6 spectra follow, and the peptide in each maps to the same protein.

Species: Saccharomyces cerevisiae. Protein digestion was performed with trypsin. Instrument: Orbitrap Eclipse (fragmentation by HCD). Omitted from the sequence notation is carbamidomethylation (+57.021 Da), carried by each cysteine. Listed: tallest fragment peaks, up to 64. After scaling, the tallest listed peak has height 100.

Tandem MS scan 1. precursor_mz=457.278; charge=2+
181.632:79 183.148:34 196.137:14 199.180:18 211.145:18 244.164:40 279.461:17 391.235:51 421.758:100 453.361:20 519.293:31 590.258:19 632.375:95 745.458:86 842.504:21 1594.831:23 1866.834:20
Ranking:
1) APIIQFPK (secure)
Peak assignments:
| m/z | ion |
|---|---|
| 421.76 | y(7)++ |
| 632.38 | y(5) |
| 745.46 | y(6) |
| 391.24 | y(3) |
| 244.16 | y(2) |
| 183.15 | internal-PI-CO |
| 519.29 | y(4) |
| 842.50 | y(7) |
| 211.15 | internal-PI |

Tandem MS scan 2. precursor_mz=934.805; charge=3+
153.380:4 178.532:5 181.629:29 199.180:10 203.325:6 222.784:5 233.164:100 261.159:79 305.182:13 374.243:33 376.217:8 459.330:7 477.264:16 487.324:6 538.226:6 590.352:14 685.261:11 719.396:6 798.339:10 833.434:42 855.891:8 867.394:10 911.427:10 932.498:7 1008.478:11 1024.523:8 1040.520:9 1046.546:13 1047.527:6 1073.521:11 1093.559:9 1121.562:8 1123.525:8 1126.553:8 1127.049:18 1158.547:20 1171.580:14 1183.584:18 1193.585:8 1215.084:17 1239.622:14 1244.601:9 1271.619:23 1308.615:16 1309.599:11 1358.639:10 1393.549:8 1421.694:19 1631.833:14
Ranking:
1) FILIGDVHEM(+15.99)PILDM(+15.99)NVNEITASAK (secure)
Peak assignments:
| m/z | ion |
|---|---|
| 233.16 | a(2) |
| 261.16 | b(2) |
| 833.43 | y(8) |
| 374.24 | b(3) |
| 1271.62 | y(23)++ |
| 1158.55 | y(21)++ |
| 1421.69 | y(13) |
| 1215.08 | y(22)++ |
| 477.26 | y(5) |
| 1308.62 | y(12) |
| 1171.58 | b(10) |
| 590.35 | y(6) |
| 1239.62 | y(23)-CH4SO++ |
| 1631.83 | y(15) |
| 1046.55 | y(10) |
| 305.18 | y(3) |
| 1244.60 | y(12)-CH4SO |
| 376.22 | y(4) |
| 1193.59 | y(11) |
| 459.33 | a(4) |
| 932.50 | y(9) |
| 719.40 | y(7) |
| 487.32 | b(4) |

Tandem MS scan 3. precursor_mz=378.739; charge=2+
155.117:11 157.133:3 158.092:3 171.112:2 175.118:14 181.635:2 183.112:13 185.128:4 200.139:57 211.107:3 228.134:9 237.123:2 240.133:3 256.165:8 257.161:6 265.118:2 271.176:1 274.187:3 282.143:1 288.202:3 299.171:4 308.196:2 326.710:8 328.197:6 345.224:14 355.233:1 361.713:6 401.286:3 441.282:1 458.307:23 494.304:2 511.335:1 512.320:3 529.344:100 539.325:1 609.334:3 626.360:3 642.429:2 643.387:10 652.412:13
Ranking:
1) NIAIAVR (secure)
Peak assignments:
| m/z | ion |
|---|---|
| 529.34 | y(5) |
| 200.14 | a(2) |
| 458.31 | y(4) |
| 345.22 | y(3) |
| 175.12 | y(1) |
| 228.13 | b(2) |
| 256.17 | internal-AIA |
| 257.16 | y(2)-NH3 |
| 328.20 | y(3)-NH3 |
| 185.13 | internal-IA |
| 299.17 | b(3) |
| 512.32 | y(5)-NH3 |
| 157.13 | internal-IA-CO |
| 274.19 | y(2) |
| 211.11 | b(2)-NH3 |
| 158.09 | y(1)-NH3 |
| 642.43 | y(6) |
| 171.11 | internal-AV |
| 271.18 | a(3) |
| 282.14 | b(3)-NH3 |
| 355.23 | internal-AIAV |
| 441.28 | y(4)-NH3 |

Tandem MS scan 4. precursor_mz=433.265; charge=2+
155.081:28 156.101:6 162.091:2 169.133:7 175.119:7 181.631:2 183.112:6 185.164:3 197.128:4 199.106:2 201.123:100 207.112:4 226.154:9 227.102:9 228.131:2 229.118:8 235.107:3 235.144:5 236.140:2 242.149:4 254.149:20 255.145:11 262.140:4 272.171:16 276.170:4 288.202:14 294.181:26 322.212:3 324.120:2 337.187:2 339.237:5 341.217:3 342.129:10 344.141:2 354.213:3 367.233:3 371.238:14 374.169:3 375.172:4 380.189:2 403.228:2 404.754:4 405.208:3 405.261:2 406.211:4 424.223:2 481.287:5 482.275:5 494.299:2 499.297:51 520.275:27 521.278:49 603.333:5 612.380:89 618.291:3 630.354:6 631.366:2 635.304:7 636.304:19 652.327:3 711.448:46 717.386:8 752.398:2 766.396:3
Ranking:
1) GPVLQVPR (secure)
Peak assignments:
| m/z | ion |
|---|---|
| 612.38 | y(5) |
| 499.30 | y(4) |
| 711.45 | y(6) |
| 155.08 | b(2) |
| 254.15 | b(3) |
| 272.17 | y(2) |
| 371.24 | y(3) |
| 255.15 | y(2)-NH3 |
| 226.15 | a(3) |
| 175.12 | y(1) |
| 169.13 | internal-PV-CO |
| 481.29 | y(4)-H2O |
| 339.24 | a(4) |
| 482.28 | y(4)-NH3 |
| 197.13 | internal-PV |
| 404.75 | y(7)++ |
| 242.15 | internal-LQ |
| 367.23 | b(4) |
| 341.22 | internal-VLQ |
| 354.21 | y(3)-NH3 |
| 236.14 | b(3)-H2O |

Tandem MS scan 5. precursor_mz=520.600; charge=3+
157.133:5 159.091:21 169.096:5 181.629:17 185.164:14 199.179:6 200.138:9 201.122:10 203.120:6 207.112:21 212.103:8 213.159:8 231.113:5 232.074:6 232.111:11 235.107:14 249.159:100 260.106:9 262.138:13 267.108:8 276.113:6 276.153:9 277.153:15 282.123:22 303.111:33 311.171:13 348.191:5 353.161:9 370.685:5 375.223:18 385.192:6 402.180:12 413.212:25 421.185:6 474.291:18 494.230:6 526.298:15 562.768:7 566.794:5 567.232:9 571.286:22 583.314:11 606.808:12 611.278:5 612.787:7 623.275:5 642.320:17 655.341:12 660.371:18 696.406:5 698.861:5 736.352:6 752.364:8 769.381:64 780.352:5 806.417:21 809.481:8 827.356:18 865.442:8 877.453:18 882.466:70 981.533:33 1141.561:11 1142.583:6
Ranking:
1) YIAACVINEIHEK (secure)
Peak assignments:
| m/z | ion |
|---|---|
| 249.16 | a(2) |
| 882.47 | y(7) |
| 769.38 | y(6) |
| 303.11 | internal-AAC |
| 981.53 | y(8) |
| 413.21 | y(3) |
| 571.29 | y(9)++ |
| 207.11 | y(3)++ |
| 642.32 | y(11)++ |
| 526.30 | y(4) |
| 277.15 | b(2) |
| 185.16 | internal-VI-CO |
| 655.34 | y(5) |
| 402.18 | internal-AACV |
| 606.81 | y(10)++ |
| 232.11 | internal-CV-CO |
| 1141.56 | y(9) |
| 276.15 | y(2) |
| 260.11 | internal-CV |
| 752.36 | y(6)-NH3 |
| 213.16 | internal-VI |
| 267.11 | internal-HE |
| 865.44 | y(7)-NH3 |
| 562.77 | y(9)-NH3++ |
| 385.19 | y(6)++ |
| 232.07 | internal-AC |
| 698.86 | y(12)++ |
| 348.19 | b(3) |

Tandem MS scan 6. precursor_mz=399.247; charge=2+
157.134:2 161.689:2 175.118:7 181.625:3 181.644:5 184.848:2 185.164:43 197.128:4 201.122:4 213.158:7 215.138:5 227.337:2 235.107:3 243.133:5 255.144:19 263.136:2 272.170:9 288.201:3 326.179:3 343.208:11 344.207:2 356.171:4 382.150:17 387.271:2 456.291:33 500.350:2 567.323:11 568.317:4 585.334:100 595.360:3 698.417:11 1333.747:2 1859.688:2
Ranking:
1) VIEIAPR (secure)
Peak assignments:
| m/z | ion |
|---|---|
| 585.33 | y(5) |
| 185.16 | a(2) |
| 456.29 | y(4) |
| 255.14 | y(2)-NH3 |
| 567.32 | y(5)-H2O |
| 698.42 | y(6) |
| 343.21 | y(3) |
| 272.17 | y(2) |
| 175.12 | y(1) |
| 213.16 | b(2) |
| 243.13 | internal-IE |
| 215.14 | internal-IE-CO |
| 326.18 | y(3)-NH3 |

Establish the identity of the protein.
Intermembrane lipid transfer protein VPS13 (VPS13, Q07878).